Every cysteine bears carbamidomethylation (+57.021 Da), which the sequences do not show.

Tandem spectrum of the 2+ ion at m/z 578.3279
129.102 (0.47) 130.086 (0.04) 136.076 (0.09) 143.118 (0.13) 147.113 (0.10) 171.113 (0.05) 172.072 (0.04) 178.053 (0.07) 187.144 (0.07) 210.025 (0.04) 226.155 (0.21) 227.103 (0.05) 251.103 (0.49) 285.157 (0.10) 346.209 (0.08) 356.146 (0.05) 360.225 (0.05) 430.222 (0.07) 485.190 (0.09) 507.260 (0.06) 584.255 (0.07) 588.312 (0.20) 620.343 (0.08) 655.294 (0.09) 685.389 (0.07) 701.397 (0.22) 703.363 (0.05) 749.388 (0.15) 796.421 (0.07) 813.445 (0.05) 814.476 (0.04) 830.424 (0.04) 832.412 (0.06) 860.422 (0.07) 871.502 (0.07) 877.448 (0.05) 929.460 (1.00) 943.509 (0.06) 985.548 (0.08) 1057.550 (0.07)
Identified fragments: {"129.102": "y1-H2O", "130.086": "y1-NH3", "143.118": "a2", "147.113": "y1", "171.113": "b2", "285.157": "b3", "346.209": "y3", "588.312": "y6", "701.397": "y7", "814.476": "y8", "871.502": "y9", "985.548": "y10"}
Proposed peptides:
1. AVNGLLGNAQAK 0.99
Modified residues: none
Elemental formula: C49H86N16O16
Monoisotopic mass: 1154.6408 Da
Intensity explained: 32%
Bonds covered: 7 of 11

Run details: Sample source (organism): Mus musculus. Experimental condition: strain: EGFP-SSC cell line; material: spermatogonial stem cell lysate; treatment: H3K9me2 peptide bait; time: 48 h differentiation co-culture; extract: biotin-streptavidin peptide pull-down, on-bead digest. Proteins were subjected to digestion with trypsin. Mass spectrometer: Orbitrap Fusion Lumos. Fragment m/z values are singly charged equivalents where a charge could be assigned, and as recorded otherwise.